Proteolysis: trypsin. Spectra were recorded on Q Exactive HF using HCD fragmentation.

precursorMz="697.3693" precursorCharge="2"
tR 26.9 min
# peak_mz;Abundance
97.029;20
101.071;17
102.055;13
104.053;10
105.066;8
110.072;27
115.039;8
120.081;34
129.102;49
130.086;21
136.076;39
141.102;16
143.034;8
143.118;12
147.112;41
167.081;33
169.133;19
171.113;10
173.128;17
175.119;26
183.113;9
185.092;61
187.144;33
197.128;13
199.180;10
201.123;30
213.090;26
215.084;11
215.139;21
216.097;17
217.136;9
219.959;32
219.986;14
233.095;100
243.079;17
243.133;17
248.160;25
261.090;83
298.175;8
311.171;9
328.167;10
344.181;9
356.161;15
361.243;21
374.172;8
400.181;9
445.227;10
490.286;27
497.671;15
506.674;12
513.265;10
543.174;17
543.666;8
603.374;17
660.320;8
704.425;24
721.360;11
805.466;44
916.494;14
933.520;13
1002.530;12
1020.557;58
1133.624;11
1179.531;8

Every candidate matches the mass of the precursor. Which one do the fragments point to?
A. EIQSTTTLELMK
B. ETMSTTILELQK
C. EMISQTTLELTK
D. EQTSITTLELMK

C
Match counts for b and y ions: 3 for A, 1 for B, 12 for C and 2 for D.

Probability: 0.99
Fragment assignments: 101.071 -> immonium Q | 102.055 -> a1 | 104.053 -> immonium M | 129.102 -> y1-H2O | 130.086 -> y1-NH3 | 147.112 -> y1 | 173.128 -> int. IS-CO | 183.113 -> int. IS-H2O | 187.144 -> int. TL-CO | 197.128 -> int. TL-H2O | 201.123 -> int. IS | 215.139 -> int. TL | 216.097 -> int. SQ | 233.095 -> a2 | 243.079 -> b2-H2O | 243.133 -> int. LE | 248.160 -> y2 | 261.090 -> b2 | 344.181 -> int. TLE | 356.161 -> b3-H2O | 361.243 -> y3 | 374.172 -> b3 | 445.227 -> int. TTLE | 490.286 -> y4 | 603.374 -> y5 | 704.425 -> y6 | 805.466 -> y7 | 916.494 -> y8-NH3 | 933.520 -> y8 | 1020.557 -> y9 | 1133.624 -> y10